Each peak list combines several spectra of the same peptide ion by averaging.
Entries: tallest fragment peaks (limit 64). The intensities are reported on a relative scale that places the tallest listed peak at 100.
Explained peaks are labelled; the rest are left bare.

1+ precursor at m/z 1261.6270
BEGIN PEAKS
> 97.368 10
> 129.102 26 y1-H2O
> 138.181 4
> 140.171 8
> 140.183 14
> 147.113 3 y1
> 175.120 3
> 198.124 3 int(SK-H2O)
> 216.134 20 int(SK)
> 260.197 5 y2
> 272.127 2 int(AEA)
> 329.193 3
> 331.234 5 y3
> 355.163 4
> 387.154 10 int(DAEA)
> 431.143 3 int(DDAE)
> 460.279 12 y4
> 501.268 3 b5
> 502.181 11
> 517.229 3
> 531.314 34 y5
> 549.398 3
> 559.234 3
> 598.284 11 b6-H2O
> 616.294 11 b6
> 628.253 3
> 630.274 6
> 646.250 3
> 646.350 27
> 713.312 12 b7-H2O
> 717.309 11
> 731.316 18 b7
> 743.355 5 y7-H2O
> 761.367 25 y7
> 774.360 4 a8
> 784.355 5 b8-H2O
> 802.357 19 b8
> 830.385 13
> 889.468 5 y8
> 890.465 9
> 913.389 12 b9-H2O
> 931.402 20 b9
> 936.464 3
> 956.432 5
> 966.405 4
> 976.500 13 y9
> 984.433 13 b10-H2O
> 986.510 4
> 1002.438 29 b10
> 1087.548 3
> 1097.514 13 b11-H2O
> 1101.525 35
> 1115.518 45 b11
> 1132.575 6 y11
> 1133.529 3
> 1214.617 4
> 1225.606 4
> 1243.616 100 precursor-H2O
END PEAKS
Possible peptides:
1. EGVSKDDAEALK (99%)
Molecular formula: C52H88N14O22 | Theoretical neutral mass: 1260.6198 Da

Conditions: Derived from Escherichia coli. Ions fragmented via HCD.